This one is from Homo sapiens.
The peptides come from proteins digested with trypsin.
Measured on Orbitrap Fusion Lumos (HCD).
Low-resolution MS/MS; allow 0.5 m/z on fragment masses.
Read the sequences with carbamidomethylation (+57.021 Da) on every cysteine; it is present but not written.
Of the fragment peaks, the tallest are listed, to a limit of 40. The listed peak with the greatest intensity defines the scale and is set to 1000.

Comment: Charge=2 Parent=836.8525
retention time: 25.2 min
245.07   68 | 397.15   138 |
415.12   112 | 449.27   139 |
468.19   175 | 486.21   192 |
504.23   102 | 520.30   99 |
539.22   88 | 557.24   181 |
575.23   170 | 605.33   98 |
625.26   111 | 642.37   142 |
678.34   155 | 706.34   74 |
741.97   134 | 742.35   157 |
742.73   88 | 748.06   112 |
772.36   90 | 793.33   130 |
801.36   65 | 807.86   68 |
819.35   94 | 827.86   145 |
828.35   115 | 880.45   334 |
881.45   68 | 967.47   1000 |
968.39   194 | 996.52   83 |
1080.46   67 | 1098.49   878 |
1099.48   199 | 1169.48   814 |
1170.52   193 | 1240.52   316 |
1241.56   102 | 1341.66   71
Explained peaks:
449.27,y5
520.30,y6
678.34,y8
397.15,y9^2
880.45,y10
967.47,y11
1098.49,y12
1169.48,y13
1240.52,y14
1341.66,y15
772.36,y17^2
245.07,b2
504.23,b5
575.23,b6
706.34,b7
1080.46,y12-H2O
415.12,b4-H2O
486.21,b5-H2O
557.24,b6-H2O
793.33,b8 or y9
827.86,precursor-H2O^2
881.45,y10 13C
968.39,y11 13C
1099.48,y12 13C
1170.52,y13 13C
1241.56,y14 13C
Call: EDSTAAMSSDSAAGSSAK
Probability: 0.99
Competing matches: nothing close
Calculated monoisotopic mass: 1671.6894 Da
Error: +0.6 ppm
Share of listed intensity explained: 80%
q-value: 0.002
From protein: RNA-binding protein 47 (RBM47, A0AV96)
Protein's organism: Homo sapiens
Observed mass: 1671.690 Da
Peptide ends: one end was not made by the enzyme